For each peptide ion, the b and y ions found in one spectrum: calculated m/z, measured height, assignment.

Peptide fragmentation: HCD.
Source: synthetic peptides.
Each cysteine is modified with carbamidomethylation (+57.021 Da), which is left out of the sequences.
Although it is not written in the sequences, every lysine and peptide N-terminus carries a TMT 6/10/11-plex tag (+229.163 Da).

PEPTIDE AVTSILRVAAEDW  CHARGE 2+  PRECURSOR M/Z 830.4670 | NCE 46
205.097 = 15 y1
301.207 = 100 b1
320.124 = 11 y2
400.276 = 38 b2
485.816 = 15 b7^2
501.323 = 30 b3
535.350 = 3 b8^2
588.355 = 92 b4
670.909 = 5 b11^2
701.440 = 74 b5
728.422 = 9 b12^2
814.524 = 19 b6
1159.611 = 3 y10
1260.658 = 3 y11

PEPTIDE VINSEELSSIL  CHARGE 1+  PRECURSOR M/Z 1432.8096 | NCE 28
329.239 = 27 b1
442.323 = 27 b2
556.366 = 23 b3
643.398 = 10 b4
772.440 = 29 b5
901.483 = 72 b6
1014.567 = 100 b7
1101.599 = 74 b8
1188.631 = 78 b9
1301.715 = 98 b10

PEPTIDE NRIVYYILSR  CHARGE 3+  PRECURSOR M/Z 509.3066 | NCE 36
175.119 = 100 y1
250.661 = 30 b2^2
262.151 = 7 y2
307.203 = 5 b3^2
344.213 = 3 b1
356.737 = 10 b4^2
375.235 = 22 y3
438.269 = 18 b5^2
488.319 = 31 y4
500.314 = 2 b2
519.800 = 53 b6^2
576.342 = 45 b7^2
591.853 = 2 y9^2
632.884 = 23 b8^2
651.382 = 38 y5
676.400 = 16 b9^2
814.446 = 39 y6
875.530 = 5 b5
913.514 = 17 y7
1026.598 = 11 y8
1038.593 = 12 b6
1151.677 = 6 b7

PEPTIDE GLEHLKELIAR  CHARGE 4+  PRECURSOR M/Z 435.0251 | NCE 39
175.119 = 27 y1
246.156 = 8 y2
287.192 = 16 b1
333.692 = 58 b4^2
359.240 = 15 y3
379.578 = 15 b6^3
390.234 = 4 b5^2
400.276 = 34 b2
403.594 = 6 y8^3
422.592 = 17 b7^3
460.287 = 3 b8^3
472.324 = 16 y4
479.816 = 75 y6^2
521.661 = 1 b10^3
529.318 = 100 b3
536.358 = 57 y7^2
601.367 = 15 y5
604.887 = 7 y8^2
633.385 = 1 b7^2
666.377 = 14 b4
669.409 = 1 y9^2

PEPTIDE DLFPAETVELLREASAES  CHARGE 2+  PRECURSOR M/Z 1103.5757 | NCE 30
345.197 = 46 b1
458.281 = 50 b2
605.350 = 100 b3
702.402 = 3 b4
749.342 = 6 y7
773.440 = 4 b5
801.404 = 1 y15^2
807.459 = 8 b12^2
862.427 = 3 y8
871.980 = 9 b13^2
874.939 = 2 y16^2
902.482 = 10 b6
907.498 = 8 b14^2
951.015 = 7 b15^2
975.511 = 10 y9
986.533 = 10 b16^2
1003.530 = 4 b7
1051.054 = 52 b17^2
1104.553 = 40 y10
1203.622 = 4 y11
1231.641 = 8 b9
1304.669 = 9 y12
1433.712 = 2 y13
1457.809 = 2 b11
1504.749 = 2 y14
1601.802 = 45 y15
1748.870 = 7 y16
1861.954 = 6 y17

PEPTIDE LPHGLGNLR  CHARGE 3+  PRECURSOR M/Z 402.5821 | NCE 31
175.119 = 11 y1
288.203 = 2 y2
289.187 = 48 b3^2
317.697 = 35 b4^2
343.254 = 100 b1
374.239 = 3 b5^2
383.720 = 5 y7^2
402.246 = 4 y3
402.750 = 4 b6^2
432.246 = 3 y8^2
440.307 = 42 b2
459.267 = 38 y4
459.772 = 7 b7^2
516.314 = 1 b8^2
572.352 = 19 y5
577.366 = 3 b3
629.373 = 76 y6
634.387 = 3 b4
766.432 = 5 y7

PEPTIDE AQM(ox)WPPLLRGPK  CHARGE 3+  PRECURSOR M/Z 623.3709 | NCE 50
237.168 = 2 y2^2
301.207 = 80 b1
343.729 = 2 y4^2
376.276 = 48 y1
400.271 = 5 y5^2
429.266 = 100 b2
473.328 = 34 y2
505.340 = 10 y7^2
530.350 = 57 y3
553.866 = 16 y8^2
576.301 = 14 b3
686.451 = 4 y4
698.392 = 24 b10^2
762.381 = 4 b4
799.535 = 3 y5
912.619 = 4 y6
1009.672 = 17 y7
1106.725 = 23 y8
1492.830 = 2 b11